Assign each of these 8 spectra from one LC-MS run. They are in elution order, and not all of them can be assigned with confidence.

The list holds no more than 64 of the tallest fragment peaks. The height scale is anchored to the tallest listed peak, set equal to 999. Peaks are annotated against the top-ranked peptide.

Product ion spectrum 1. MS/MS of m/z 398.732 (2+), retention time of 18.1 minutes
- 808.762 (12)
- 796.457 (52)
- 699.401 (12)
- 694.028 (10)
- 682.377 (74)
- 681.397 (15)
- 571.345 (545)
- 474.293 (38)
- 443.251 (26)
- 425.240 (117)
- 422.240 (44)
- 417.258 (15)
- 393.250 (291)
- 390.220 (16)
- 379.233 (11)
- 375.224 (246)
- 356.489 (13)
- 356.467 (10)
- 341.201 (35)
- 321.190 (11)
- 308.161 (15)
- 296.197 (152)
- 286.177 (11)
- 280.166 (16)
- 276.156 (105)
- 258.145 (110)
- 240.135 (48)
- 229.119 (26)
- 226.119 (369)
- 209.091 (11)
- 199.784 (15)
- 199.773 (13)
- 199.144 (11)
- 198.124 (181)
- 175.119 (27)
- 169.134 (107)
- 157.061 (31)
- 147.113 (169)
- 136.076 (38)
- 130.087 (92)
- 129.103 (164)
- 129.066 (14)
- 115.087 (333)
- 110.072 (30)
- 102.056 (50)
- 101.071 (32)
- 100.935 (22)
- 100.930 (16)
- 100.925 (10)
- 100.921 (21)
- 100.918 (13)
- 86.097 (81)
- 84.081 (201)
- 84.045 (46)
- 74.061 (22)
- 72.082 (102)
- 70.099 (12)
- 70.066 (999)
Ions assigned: 147.113 is y1 +K, 276.156 is y2 +E, 375.224 is y3 +V, 474.293 is y4 +V, 571.345 is y5 +P, 286.177 is y5^2+, 699.401 is y6 +Q, 226.119 is b2 +PQ, 422.240 is b4 +PV, 129.103 is y1-H2O, 130.087 is y1-NH3, 258.145 is y2-H2O, 681.397 is y6-H2O, 682.377 is y6-NH3, 341.201 is y6-H2O^2+, 209.091 is b2-NH3, 198.124 is a2, 390.220 is precursor-NH3^2+, 796.457 is precursor, 199.144 is internal-VV, 229.119 is internal-VE, 296.197 is internal-PVV, 425.240 is internal-PVVE, 70.066 is immonium P, 72.082 is immonium V, 84.045 is immonium E-H2O, 84.081 is immonium K-NH3, 101.071 is immonium Q, 102.056 is immonium E
Best match: PQPVVEK
Reliability: almost certain
Order taken from the database: none

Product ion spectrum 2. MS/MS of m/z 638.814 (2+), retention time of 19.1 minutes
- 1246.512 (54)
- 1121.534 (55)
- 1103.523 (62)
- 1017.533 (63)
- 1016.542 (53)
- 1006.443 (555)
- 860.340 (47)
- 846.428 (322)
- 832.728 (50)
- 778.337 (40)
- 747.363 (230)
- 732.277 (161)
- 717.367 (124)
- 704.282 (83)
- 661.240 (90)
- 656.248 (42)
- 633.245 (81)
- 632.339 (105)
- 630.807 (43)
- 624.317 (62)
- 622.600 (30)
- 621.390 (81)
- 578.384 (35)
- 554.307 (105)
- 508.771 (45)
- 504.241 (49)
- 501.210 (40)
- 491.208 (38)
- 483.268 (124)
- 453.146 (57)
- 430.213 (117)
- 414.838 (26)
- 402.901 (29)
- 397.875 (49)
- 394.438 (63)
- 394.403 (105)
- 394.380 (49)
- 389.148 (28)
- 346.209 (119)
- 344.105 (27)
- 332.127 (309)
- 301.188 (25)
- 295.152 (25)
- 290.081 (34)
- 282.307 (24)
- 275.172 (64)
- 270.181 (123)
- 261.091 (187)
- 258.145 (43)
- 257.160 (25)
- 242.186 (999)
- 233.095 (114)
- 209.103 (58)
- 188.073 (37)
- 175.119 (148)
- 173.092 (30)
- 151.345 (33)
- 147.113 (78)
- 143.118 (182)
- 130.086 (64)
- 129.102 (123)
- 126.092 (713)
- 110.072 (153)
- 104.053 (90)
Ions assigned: 147.113 is y1 +K, 275.172 is y3 +GA, 504.241 is y5 +ND, 632.339 is y6 +K, 747.363 is y7 +D, 846.428 is y8 +V, 1016.542 is y10 +AV, 508.771 is y10^2+, 261.091 is b2 +ME, 332.127 is b3 +A, 129.102 is y1-H2O, 130.086 is y1-NH3, 257.160 is y3-H2O, 258.145 is y3-NH3, 233.095 is a2, 270.181 is internal-AVV, 104.053 is immonium M
Best match: MEAVVDKNDGAK
Reliability: almost certain
Order taken from the database: M1-E2, N8-D9, G10-A11

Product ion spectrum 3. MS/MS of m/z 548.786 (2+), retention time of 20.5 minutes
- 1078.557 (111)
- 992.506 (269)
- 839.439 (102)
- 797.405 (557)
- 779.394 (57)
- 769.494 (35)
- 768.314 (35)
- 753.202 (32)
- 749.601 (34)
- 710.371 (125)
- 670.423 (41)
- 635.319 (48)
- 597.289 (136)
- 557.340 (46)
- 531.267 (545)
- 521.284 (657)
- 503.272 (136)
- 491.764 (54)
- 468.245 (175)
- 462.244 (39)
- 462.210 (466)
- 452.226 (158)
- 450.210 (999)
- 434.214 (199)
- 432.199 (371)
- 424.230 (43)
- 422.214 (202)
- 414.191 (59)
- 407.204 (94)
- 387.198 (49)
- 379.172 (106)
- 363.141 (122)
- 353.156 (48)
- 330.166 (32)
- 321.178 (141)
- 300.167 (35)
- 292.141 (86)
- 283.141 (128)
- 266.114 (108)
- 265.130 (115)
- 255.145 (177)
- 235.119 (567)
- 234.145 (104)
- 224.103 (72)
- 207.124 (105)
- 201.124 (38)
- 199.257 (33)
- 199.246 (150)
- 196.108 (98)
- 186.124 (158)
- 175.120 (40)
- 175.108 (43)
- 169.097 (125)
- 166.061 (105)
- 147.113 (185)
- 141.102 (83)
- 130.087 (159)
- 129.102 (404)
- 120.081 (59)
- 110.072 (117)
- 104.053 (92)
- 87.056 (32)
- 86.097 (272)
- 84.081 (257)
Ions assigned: 147.113 is y1 +K, 234.145 is y2 +S, 321.178 is y3 +S, 468.245 is y4 +F, 597.289 is y5 +E, 710.371 is y6 +I, 797.405 is y7 +S, 491.764 is y8^2+ +K[+57.0215], 300.167 is b2 +NK[+57.0215], 387.198 is b3 +S, 129.102 is y1-H2O, 130.087 is y1-NH3, 779.394 is y7-H2O, 283.141 is b2-NH3, 87.056 is a1, 330.166 is internal-SIE, 84.081 is immonium K-NH3, 86.097 is immonium L/I, 120.081 is immonium F
Best match: NK[+57.0215]SIEFSSK
Reliability: more likely than not

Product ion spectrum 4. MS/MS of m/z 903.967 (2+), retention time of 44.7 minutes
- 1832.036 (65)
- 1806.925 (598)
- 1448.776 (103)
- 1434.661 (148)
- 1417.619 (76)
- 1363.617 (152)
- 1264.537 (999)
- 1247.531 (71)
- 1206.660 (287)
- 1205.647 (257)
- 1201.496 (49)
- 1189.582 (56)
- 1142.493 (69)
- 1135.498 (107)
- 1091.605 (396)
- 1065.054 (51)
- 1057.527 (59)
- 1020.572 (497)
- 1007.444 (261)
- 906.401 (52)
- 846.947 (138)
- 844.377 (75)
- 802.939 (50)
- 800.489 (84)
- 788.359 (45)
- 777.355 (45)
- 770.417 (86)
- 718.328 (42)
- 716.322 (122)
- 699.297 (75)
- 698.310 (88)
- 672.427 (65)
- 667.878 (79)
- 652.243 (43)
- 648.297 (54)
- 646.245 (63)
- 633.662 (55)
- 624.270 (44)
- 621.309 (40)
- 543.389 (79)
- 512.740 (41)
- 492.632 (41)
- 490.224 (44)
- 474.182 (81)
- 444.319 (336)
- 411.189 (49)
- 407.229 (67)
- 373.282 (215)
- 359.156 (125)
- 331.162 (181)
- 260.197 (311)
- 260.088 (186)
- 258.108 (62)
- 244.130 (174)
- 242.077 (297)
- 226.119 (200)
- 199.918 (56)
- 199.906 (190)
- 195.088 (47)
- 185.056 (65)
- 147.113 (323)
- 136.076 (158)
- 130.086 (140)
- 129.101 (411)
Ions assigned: none made
Best match: not identified

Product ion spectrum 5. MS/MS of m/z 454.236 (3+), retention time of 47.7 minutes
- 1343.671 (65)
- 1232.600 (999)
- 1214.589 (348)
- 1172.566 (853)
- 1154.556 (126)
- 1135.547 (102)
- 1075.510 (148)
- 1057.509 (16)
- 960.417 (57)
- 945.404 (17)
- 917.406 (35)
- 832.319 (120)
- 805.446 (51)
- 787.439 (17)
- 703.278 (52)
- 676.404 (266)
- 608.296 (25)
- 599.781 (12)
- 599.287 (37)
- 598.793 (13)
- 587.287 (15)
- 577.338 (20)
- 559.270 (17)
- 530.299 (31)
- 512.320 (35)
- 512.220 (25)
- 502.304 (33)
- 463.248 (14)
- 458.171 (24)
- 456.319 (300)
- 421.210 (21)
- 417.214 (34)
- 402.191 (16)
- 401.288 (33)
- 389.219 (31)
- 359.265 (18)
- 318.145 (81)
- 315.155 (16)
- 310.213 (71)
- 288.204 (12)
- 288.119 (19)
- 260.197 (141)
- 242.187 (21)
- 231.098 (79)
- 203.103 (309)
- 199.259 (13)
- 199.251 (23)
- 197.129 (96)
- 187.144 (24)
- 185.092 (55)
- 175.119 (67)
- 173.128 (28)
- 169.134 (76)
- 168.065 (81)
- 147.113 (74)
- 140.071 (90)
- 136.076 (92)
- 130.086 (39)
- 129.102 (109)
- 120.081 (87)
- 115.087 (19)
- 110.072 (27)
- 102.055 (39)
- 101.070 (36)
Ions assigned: 175.119 is y1 +R, 288.204 is y2 +L, 401.288 is y3 +I, 1135.547 is y9, 1232.600 is y10 +P, 389.219 is b3 +KPY, 960.417 is b8, 559.270 is y9-H2O^2+, 1214.589 is y10-H2O, 608.296 is y10-NH3^2+, 136.076 is immonium Y
Best match: KPYAAVYEILR plus a calcium ion in place of two protons (+37.947 Da), site not determined
Reliability: highly likely

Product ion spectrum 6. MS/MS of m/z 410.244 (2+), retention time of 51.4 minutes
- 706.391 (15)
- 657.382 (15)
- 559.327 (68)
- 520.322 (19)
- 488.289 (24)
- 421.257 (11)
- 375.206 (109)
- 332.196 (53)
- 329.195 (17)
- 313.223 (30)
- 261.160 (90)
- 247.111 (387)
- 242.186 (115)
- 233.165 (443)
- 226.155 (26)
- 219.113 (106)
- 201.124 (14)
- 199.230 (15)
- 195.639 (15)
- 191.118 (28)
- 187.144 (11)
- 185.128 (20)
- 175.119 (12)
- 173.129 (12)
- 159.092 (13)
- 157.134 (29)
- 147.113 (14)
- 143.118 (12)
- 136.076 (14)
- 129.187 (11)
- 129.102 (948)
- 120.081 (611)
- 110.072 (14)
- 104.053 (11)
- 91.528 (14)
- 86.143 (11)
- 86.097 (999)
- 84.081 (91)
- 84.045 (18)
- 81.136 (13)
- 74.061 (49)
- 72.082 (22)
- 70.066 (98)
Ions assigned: 247.111 is y2 +PM, 375.206 is y3 +K, 488.289 is y4 +L, 559.327 is y5 +A, 706.391 is y6 +F, 261.160 is b2 +LF, 332.196 is b3 +A, 233.165 is a2, 157.134 is internal-AL-CO, 185.128 is internal-AL, 191.118 is internal-FA-CO, 219.113 is internal-FA, 226.155 is internal-KP, 242.186 is internal-LK, 313.223 is internal-ALK, 70.066 is immonium P, 84.081 is immonium K-NH3, 86.097 is immonium L/I, 104.053 is immonium M, 120.081 is immonium F
Best match: LFALKPM
Reliability: highly likely
Order taken from the database: P6-M7

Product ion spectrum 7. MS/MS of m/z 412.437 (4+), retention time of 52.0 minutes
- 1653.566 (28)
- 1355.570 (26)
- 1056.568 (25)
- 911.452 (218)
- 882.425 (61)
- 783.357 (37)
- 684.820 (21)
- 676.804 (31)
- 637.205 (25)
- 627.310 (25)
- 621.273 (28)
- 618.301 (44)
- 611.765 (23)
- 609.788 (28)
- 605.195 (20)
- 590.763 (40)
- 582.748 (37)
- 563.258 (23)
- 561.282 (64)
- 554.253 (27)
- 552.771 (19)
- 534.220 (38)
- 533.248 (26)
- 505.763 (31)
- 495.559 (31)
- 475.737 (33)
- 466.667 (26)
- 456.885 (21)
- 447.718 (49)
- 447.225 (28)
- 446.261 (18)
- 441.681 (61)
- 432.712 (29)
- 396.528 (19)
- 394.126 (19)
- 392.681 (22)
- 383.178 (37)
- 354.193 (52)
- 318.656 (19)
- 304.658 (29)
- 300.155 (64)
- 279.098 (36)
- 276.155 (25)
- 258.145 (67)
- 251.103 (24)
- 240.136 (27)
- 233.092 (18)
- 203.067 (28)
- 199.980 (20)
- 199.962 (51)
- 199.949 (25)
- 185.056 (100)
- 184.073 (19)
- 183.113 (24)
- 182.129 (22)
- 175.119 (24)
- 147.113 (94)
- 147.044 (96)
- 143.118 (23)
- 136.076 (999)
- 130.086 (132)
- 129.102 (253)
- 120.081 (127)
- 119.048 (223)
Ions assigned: none made
Best match: no confident match

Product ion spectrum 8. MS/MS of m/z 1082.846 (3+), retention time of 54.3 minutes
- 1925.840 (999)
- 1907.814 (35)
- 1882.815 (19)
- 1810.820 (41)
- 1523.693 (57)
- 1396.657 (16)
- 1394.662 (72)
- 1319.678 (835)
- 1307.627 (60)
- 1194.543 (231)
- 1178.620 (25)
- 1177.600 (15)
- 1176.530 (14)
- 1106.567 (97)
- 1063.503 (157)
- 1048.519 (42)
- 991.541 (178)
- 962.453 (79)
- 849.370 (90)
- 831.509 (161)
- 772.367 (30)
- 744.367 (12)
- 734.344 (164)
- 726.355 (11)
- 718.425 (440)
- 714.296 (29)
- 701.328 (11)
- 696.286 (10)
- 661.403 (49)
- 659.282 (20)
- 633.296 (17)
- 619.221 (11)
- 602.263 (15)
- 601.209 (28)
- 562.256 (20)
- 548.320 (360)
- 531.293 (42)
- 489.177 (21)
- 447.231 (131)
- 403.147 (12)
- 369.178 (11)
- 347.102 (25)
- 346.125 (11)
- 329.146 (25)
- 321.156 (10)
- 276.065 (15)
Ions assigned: 447.231 is y4, 562.256 is y5 +D, 633.296 is y6 +A, 734.344 is y7 +T, 849.370 is y8 +D, 962.453 is y9 +L, 1063.503 is y10 +T, 1194.543 is y11 +M, 1307.627 is y12 +I, 1394.662 is y13 +S, 1523.693 is y14 +E, 1810.820 is y17 +ATD, 1925.840 is y18 +D, 1176.530 is y11-H2O, 1907.814 is y18-H2O, 1048.519 is b11-H2O, 346.125 is internal-TDE, 403.147 is internal-DATD
Best match: YIGTM[+15.9949]TAAALGVRDATDESIMTLDTADSANR
Reliability: highly likely
Order taken from the database: Y1-R13, A15-D17, S28-R31

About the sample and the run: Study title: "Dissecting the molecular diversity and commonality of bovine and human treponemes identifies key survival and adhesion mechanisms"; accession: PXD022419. Cell pellets lysed in SDS/DTT with heating and sonication, FASP digestion with trypsin, desalted; nanoLC on a 50 cm C18 column with a 90 min gradient; Q Exactive data-dependent top-10 HCD. Recorded for this sample: organism: Treponema phagedenis; material: cell pellet. Proteins were cut into peptides with trypsin. MS instrument: Q Exactive.